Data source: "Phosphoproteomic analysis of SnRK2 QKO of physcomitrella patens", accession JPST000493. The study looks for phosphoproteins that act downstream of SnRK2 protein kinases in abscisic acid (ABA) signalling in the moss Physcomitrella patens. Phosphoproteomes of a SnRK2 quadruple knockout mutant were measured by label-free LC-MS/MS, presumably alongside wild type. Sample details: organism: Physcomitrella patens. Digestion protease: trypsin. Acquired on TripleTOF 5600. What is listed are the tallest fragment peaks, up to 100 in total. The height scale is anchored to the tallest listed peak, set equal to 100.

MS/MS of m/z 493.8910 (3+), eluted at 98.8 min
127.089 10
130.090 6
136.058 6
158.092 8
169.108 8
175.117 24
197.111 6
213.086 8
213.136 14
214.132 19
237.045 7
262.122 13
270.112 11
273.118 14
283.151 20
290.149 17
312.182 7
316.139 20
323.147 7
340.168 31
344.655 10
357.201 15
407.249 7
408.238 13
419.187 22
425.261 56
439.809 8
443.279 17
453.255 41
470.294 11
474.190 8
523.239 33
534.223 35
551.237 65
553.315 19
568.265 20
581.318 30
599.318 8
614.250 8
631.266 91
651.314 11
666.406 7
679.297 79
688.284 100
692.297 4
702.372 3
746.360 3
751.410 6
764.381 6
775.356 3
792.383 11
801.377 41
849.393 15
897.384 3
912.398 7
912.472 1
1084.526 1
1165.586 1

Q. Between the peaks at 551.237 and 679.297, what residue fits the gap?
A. Subtraction gives 128.060, which matches the residue mass of glutamine (Q) (128.059).

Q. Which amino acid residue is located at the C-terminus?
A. That is arginine (R).

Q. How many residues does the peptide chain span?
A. Length: 13 residues.

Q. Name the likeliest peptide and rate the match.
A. RGS(ph)GIQLGPDEDR
Estimated confidence: confident, 99%

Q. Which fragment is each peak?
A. {"175.117": "y1", "290.149": "y2", "419.187": "y3", "534.223": "y4", "631.266": "y5", "316.139": "y5++", "688.284": "y6", "344.655": "y6++", "801.377": "y7", "214.132": "b2", "551.237": "b5", "679.297": "b6", "792.383": "b7", "849.393": "b8", "158.092": "y1-NH3", "273.118": "y2-NH3", "614.250": "y5-NH3", "912.398": "y8-NH3", "283.151": "b3-H3PO4", "340.168": "b4-H3PO4", "453.255": "b5-H3PO4", "581.318": "b6-H3PO4", "775.356": "b7-NH3", "751.410": "b8-H3PO4", "523.239": "a5", "764.381": "a7", "213.086": "int PD", "270.112": "int GPD"}

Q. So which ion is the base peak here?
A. That's y6 at m/z 688.284, in other words the last 6 residues (GPDEDR), charge 1+.

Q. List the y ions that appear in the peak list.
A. y1, y2, y3, y4, y5, y6 and y7.